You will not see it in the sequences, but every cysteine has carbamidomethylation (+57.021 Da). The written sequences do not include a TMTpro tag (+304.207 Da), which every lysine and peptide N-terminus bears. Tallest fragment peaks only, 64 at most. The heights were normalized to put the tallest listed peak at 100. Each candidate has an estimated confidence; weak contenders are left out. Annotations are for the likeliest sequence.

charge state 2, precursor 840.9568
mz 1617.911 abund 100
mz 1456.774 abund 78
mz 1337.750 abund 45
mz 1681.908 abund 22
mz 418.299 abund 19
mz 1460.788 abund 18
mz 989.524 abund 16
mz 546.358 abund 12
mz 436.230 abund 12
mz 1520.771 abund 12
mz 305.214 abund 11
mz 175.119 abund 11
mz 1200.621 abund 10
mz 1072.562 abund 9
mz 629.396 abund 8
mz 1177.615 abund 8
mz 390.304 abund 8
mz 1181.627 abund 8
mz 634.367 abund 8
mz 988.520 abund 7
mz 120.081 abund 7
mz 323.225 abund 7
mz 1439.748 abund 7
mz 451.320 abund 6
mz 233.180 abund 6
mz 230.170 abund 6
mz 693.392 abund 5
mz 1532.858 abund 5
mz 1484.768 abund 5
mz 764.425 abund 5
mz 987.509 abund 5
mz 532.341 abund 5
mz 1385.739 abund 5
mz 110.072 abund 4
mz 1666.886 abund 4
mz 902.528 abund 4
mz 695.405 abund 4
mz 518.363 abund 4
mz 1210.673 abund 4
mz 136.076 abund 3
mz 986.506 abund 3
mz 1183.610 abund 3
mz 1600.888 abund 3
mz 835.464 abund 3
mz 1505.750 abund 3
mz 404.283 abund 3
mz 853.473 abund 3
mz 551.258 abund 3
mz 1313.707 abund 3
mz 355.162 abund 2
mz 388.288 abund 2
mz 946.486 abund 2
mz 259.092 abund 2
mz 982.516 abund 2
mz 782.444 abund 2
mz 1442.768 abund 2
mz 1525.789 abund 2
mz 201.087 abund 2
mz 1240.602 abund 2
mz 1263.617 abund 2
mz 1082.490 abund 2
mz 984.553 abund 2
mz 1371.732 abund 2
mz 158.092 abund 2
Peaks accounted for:
120.081,immonium F
158.092,y1-NH3
175.119,y1
305.214,whole tag
390.304,a1
418.299,b1
518.363,a2
546.358,b2
629.396,b3-CH4SO
634.367,y5
693.392,b3
988.520,y9
1263.617,y11
Ranked matches:
  LQM[Oxidation]PGAEFQLAR (probable, 90%)
Mods: oxidation on M3
Formula: C68[13C]7H122N18[15N]2O21S
Calculated mass: 1679.8990 Da
Precursor mass error: +0.0 ppm
Explained intensity: 18%
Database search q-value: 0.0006
From protein: Nestin (NES, A0A9F2R6X5)
Residues: 320-331
Organism: Python bivittatus
Measured neutral mass: 1679.899 Da

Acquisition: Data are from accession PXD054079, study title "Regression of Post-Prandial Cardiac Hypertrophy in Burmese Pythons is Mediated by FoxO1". This one is from Python bivittatus. Sample details: material: heart ventricle tissue; mixed: pooled feeding timepoints (TMT multiplex). Digestion protease: trypsin. Instrument = Q Exactive HF-X. These are deconvoluted peaks, so an ion of higher charge, the precursor included, can appear at its 1+ m/z.